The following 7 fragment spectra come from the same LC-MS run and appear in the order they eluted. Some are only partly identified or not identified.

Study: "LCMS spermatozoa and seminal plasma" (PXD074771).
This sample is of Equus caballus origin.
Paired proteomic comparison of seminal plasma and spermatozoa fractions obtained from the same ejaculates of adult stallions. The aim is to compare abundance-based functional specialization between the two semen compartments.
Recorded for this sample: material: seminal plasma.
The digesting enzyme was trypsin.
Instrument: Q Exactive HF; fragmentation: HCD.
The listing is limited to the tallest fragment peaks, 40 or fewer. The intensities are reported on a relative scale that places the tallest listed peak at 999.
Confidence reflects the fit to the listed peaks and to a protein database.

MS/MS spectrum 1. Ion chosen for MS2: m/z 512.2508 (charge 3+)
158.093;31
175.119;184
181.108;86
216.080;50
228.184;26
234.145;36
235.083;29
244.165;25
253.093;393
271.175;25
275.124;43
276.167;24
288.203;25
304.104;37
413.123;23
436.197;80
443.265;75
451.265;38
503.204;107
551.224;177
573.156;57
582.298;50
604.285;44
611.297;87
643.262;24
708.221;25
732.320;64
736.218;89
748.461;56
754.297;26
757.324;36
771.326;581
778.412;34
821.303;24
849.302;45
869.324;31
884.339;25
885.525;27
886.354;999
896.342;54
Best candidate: ADSAHFQPVSNHPK (25%)
Assigned peaks:
y2 244.165
y5 582.298
y7 778.412
b7 757.324

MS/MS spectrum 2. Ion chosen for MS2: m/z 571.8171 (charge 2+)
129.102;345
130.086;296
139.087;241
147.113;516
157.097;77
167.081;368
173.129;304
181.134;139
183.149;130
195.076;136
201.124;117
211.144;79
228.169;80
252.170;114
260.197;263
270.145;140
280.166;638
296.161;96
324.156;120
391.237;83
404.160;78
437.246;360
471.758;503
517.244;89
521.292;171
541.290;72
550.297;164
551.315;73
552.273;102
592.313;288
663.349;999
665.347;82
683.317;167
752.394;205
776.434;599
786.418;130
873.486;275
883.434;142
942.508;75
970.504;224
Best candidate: TVS(-18.01)PLASNMLK (90%)
Elemental formula: C50H87N13O15S; Residues whose order the peaks leave open: S7-N8
Assigned peaks:
y1 147.113
y2 260.197
y3 391.237
y5 592.313
y6 663.349
y7 776.434
y8 873.486
y8++ 437.246
y9 942.508
y9++ 471.758
y10++ 521.292
b2 201.124
b3 270.145
b6 551.315
b8 752.394
b9 883.434
y1-H2O 129.102
y1-NH3 130.086
a2 173.129
int(S(-18.01)P-CO) 139.087
int(S(-18.01)P) 167.081
int(PL-CO) 183.149
int(PL) 211.144
int(S(-18.01)PL) 280.166
int(ASNM) 404.160

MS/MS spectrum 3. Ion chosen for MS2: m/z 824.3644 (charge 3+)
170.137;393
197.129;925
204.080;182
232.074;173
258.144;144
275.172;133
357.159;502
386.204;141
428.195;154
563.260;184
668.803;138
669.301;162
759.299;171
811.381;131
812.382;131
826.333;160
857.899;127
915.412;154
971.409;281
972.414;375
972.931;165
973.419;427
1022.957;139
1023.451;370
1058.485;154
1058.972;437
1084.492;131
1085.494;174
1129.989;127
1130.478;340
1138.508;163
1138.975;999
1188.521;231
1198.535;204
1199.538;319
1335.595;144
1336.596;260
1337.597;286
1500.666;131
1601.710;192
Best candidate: PVC(+57.02)ATDDITYHNIC(+57.02)TFC(+57.02)QQK (99%)
Elemental formula: C104H159N29O35S3; Taxon: Equus caballus; Specificity: one end was not made by the enzyme; Residues whose order the peaks leave open: P1-V2, T5-D7, I8-Y10, T15-F16, C17-Q18, Q19-K20
Assigned peaks:
y2 275.172
y4 563.260
y6 811.381
y7 971.409
y8 1084.492
y9 1198.535
y10 1335.595
b2 197.129
b3 357.159
b4 428.195
b7 759.299
y2-NH3 258.144
y3-NH3 386.204
y6 iso1 812.382
y8 iso1 1085.494

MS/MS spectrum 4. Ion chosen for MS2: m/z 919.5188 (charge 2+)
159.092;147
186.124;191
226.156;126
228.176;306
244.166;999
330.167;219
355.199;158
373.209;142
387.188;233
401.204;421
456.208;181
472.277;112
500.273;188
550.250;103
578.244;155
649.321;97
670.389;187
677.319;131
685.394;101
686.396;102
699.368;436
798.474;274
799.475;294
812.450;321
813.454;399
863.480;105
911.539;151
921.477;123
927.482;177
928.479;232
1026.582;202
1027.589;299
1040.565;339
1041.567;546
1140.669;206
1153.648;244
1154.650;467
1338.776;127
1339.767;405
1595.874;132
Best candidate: ITDAVK(+57.02)ILDLPTQEPK (90%)
Elemental formula: C82H140N20O27; Taxon: Equus caballus; Residues whose order the peaks leave open: I1-D3, P11-Q13, P15-K16
Assigned peaks:
y2 244.166
y3 373.209
y6 699.368
y7 812.450
y8 927.482
y9 1040.565
y10 1153.648
y11 1338.776
b3 330.167
b4 401.204
b5 500.273
b6 685.394
b7 798.474
b9 1026.582
y2-H2O 226.156
y3-H2O 355.199
a5 472.277
int(TDAV) 387.188
int(PTQE) 456.208

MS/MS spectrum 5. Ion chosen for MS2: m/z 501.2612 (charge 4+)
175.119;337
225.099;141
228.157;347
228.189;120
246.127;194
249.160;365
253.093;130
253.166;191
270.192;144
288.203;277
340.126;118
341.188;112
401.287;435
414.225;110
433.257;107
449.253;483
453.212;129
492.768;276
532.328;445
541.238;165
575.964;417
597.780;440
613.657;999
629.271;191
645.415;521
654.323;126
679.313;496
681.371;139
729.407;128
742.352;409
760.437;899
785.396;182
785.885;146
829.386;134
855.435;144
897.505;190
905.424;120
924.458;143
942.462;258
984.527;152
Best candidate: YLRPYD(-18.01)DISHDLMLLR (45%) or YLRPYDD(-18.01)ISHDLMLLR (45%)
Taxon: Equus caballus
Assigned peaks for the first candidate:
y1 175.119
y2 288.203
y3 401.287
y4 532.328
y5 645.415
y6 760.437
y7 897.505
y7++ 449.253
y8 984.527
y8++ 492.768
y13++ 785.396
y14+++ 575.964
y15+++ 613.657
b3 433.257
b7 905.424
b7++ 453.212
b11++ 679.313
y2-H2O 270.192
a2 249.160
int(SH) 225.099
int(HD) 253.093
int(SHD) 340.126

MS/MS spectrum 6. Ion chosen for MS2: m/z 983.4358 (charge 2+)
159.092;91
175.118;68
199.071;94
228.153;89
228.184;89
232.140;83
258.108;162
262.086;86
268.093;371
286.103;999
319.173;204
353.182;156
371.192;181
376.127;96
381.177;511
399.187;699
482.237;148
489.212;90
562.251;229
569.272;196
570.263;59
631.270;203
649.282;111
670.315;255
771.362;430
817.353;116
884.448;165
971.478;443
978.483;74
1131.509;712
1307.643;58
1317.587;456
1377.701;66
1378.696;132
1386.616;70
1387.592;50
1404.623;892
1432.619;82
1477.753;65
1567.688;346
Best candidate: (+26.02)-DGSLYSWC(+57.02)SLTTSYSGR (90%)
Residues whose order the peaks leave open: D1-G2
Assigned peaks:
y1 175.118
y2 232.140
y3 319.173
y4 482.237
y5 569.272
y6 670.315
y7 771.362
y8 884.448
y9 971.478
y10 1131.509
y11 1317.587
y12 1404.623
y13 1567.688
b2 199.071
b3 286.103
b4 399.187
b5 562.251
b6 649.282
y12-H2O 1386.616
y12-NH3 1387.592
b3-H2O 268.093
b4-H2O 381.177
b6-H2O 631.270
b7-H2O 817.353
a3 258.108
a4 371.192
immonium W 159.092

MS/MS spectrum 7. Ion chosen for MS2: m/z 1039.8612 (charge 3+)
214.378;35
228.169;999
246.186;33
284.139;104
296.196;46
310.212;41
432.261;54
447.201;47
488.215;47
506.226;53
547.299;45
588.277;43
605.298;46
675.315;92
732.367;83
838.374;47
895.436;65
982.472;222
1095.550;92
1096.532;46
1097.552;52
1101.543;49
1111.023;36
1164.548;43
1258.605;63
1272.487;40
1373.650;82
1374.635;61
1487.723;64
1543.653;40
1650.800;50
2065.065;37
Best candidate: VTAEGFPVLLSAPWYLDYISYGQDWVK (90%)
Elemental formula: C151H213N31O41; Taxon: Equus caballus; Residues whose order the peaks leave open: V1-F6, P7-L16, G22-Q23, V26-K27
Assigned peaks:
y2 246.186
y3 432.261
y4 547.299
y6 732.367
y7 895.436
y8 982.472
y9 1095.550
y10 1258.605
y11 1373.650
b6 605.298
int(PVL) 310.212
int(PWYLD) 675.315